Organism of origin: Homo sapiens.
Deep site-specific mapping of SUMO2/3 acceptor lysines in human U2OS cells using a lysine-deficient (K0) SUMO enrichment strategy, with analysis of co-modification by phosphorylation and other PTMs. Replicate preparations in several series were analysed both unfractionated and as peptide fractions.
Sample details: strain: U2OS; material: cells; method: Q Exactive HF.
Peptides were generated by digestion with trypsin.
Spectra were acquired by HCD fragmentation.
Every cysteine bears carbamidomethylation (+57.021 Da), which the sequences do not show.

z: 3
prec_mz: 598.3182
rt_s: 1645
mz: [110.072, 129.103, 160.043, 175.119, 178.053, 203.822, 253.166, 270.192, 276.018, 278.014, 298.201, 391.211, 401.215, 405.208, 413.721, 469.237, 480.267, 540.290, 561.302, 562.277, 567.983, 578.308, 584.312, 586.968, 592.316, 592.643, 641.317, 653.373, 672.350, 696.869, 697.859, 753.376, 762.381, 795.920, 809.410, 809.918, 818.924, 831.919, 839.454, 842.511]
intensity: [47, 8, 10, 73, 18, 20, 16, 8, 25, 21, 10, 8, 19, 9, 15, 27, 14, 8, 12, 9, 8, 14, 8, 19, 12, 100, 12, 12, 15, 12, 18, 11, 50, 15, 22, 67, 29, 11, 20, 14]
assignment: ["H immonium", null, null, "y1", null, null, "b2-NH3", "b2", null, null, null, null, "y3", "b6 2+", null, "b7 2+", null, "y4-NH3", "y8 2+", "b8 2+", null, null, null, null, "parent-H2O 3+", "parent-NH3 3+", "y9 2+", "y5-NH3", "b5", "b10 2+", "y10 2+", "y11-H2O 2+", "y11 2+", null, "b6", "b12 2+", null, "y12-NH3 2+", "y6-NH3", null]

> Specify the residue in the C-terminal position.
R, arginine.

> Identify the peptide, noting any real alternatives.
LRELCHQWLRPER - near certain, 99%

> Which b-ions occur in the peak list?
b2, b5, b6, b7, b8, b10 and b12.

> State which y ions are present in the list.
y1, y3, y8, y9, y10 and y11.